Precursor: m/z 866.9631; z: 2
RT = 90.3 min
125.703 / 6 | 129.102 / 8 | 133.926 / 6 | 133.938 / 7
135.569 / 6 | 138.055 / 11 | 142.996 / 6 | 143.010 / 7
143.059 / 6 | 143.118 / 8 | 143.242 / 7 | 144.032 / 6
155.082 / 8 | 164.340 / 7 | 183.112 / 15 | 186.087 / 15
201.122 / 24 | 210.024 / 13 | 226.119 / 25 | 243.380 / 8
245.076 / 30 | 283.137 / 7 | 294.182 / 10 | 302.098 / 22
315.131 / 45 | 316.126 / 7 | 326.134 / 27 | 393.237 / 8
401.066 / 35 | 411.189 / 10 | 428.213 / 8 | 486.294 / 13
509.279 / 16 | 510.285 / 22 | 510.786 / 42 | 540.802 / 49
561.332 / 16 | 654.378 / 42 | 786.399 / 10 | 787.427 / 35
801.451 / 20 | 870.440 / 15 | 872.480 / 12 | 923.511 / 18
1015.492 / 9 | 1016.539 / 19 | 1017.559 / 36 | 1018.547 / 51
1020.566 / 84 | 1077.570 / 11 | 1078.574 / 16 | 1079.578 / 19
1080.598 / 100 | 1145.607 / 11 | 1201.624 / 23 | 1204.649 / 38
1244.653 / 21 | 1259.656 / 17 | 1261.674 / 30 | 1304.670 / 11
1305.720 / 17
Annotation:
m/z 393.237: y4
m/z 561.332: y6 +PA
m/z 787.427: y8 +PE
m/z 1080.598: y11 +PPV
m/z 540.802: y11 2+
m/z 1305.720: y13 +PQ
m/z 186.087: b2 +AN
m/z 315.131: b3 +E
m/z 428.213: b4 +L
m/z 411.189: b4-NH3
m/z 294.182: int. PPV
ID: ANELPQPPVPEPANAGK[Label:2H(4)]
Estimated confidence: likely, 80%

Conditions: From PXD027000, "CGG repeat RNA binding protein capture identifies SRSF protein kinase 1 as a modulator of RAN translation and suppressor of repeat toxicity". Source organism: Homo sapiens. Experimental condition: strain: HEK293T; material: cells; extract: FLAG pull-down of PP7-tagged RNA. Digest: trypsin. Acquisition details: instrument Orbitrap Fusion, fragmentation HCD.